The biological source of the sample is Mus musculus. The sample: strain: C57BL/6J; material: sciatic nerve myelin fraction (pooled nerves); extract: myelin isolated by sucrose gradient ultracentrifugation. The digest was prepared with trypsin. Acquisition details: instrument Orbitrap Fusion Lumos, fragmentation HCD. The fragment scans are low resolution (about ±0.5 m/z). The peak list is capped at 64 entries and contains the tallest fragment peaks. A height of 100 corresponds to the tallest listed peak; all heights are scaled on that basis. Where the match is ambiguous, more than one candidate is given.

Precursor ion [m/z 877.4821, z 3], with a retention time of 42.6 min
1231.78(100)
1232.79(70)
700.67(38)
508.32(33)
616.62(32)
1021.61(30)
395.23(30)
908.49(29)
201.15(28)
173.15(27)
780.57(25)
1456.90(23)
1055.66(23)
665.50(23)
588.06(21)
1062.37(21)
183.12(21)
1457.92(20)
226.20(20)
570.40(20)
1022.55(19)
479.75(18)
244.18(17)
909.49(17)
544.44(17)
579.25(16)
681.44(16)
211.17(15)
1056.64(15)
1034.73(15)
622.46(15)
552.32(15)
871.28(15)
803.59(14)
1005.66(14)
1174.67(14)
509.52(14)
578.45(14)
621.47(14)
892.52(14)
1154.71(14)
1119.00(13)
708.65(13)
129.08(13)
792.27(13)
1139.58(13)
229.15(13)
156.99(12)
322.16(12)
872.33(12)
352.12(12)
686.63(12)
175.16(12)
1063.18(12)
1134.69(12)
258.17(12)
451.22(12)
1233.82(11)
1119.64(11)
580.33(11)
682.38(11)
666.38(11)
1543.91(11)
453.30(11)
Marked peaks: 175.16 (y1), 451.22 (y3), 226.20 (y3++), 552.32 (y4), 665.50 (y5), 780.57 (y6), 908.49 (y7), 1021.61 (y8), 1134.69 (y9), 1231.78 (y10), 616.62 (y10++), 1456.90 (y12), 1543.91 (y13), 1005.66 (y17++), 1062.37 (y18++), 1119.00 (y19++), 258.17 (b2), 395.23 (b3), 508.32 (b4), 621.47 (b5), 479.75 (b8++), 544.44 (b9++), 1174.67 (b10), 588.06 (b10++), 700.67 (b12++), 803.59 (b7-H2O), 129.08 (a1), 708.65 (y18+++ or b6), 509.52 (b4 isotope), 666.38 (y5 isotope), 909.49 (y7 isotope), 1022.55 (y8 isotope), 1232.79 (y10 isotope), 1457.92 (y12 isotope)
Sequence: [+43.0058]-ITHIISIHESPQPLLQDITYLR, probability 85%
PTMs: carbamylation on the N-terminus
Formula: C119H192N32O35
Calculated monoisotopic mass: 2629.4228 Da
Matched intensity: 63%
Backbone bonds with an ion: 16 of 21
Species: Mus musculus
Measured neutral mass: 2629.424 Da
Residues the ladder does not order: I1-T2, S6-H8, P11-Q12, Y20-L21